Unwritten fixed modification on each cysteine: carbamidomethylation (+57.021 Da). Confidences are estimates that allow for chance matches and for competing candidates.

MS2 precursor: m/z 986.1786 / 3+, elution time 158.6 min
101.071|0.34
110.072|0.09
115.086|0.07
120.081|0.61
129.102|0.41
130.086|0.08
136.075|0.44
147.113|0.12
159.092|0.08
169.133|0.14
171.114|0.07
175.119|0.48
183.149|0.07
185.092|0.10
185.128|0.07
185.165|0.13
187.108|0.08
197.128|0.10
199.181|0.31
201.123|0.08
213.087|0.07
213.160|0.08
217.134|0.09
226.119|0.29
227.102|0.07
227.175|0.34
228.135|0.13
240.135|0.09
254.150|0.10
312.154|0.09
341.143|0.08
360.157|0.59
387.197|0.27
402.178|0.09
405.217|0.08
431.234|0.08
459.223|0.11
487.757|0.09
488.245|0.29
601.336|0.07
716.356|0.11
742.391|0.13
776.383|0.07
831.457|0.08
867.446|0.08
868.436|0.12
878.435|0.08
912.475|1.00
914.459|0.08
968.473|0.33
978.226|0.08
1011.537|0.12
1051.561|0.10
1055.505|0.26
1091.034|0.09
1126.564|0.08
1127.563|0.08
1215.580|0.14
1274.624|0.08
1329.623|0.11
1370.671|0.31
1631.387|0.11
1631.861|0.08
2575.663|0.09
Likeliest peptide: LLVQFQDEGGQLLGSPFDVPVDITPDR with an M+1 precursor
Certainty: strong
Modifications: none | Molecular formula: C133H207N33O43 | Calculated mass: 2954.5026 Da | Intensity explained: 50% | Bonds covered: 11 of 26 | Order not shown by the fragments: V3-Q11, L12-S15, P16-F17, P20-V21, P25-D26
Peak assignments: 175.119 = y1 | 387.197 = y3 | 488.245 = y4 | 601.336 = y5 | 716.356 = y6 | 912.475 = y8 | 1011.537 = y9 | 1126.564 = y10 | 1370.671 = y12 | 227.175 = b2 | 1215.580 = b11 | 199.181 = a2 | 312.154 = internal-DVP | 360.157 = internal-PFD | 459.223 = internal-PFDV | 101.071 = Q immonium | 120.081 = F immonium | 1127.563 = y10 13C

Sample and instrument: Sample species: Homo sapiens. Recorded for this sample: strain: primary erythroid progenitor (CFU-E) cells; material: whole cell lysate; clinical group: healthy donor; treatment: unstimulated, growth factor deprived; method: label-free LC-MS/MS, Q Exactive. Digestion of the proteins employed trypsin. The fragments were produced by HCD.